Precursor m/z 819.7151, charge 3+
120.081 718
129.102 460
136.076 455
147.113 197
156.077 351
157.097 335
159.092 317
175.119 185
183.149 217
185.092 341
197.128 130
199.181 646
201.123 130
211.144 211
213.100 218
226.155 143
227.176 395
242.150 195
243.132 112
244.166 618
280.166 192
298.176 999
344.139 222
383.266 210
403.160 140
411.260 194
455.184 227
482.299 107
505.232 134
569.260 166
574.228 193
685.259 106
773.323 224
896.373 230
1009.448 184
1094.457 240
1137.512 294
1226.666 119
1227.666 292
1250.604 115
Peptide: WMHPSQELQIIGTYAQTEMGH - 99%
Mods: none; Molecular formula: C108H161N29O33S2; Error: -0.7 ppm; Explained intensity: 34%; Bond coverage: 11 of 20; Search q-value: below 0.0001; Protein: Peroxisomal acyl-coenzyme A oxidase 1 (Acox1, Q9R0H0); Location: 123-143; Measured neutral mass: 2456.123 Da; Residues whose order the peaks leave open: W1-H3, P4-E7, G12-Y14, A15-Q16, T17-E18
Assignments:
156.077 → y1 +H
213.100 → y2 +G
344.139 → y3 +M
574.228 → y5 +TE
773.323 → y7 +AQ
1094.457 → y10 +GTY
455.184 → b3 +WMH
896.373 → b7
1009.448 → b8 +L
505.232 → b8++
1137.512 → b9 +Q
569.260 → b9++
1250.604 → b10 +I
685.259 → y6-NH3
136.076 → immonium Y
159.092 → immonium W

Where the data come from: Sample organism: Mus musculus. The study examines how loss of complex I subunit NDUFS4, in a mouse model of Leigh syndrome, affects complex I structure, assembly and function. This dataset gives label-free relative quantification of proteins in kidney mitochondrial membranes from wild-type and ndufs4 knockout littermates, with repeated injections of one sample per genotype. Experimental condition: material: kidney mitochondrial membranes; genotype: wild type; health: healthy; time: age 4-5 weeks. The protease here was trypsin. Peptides were fragmented with HCD and the spectra were recorded on Q Exactive HF.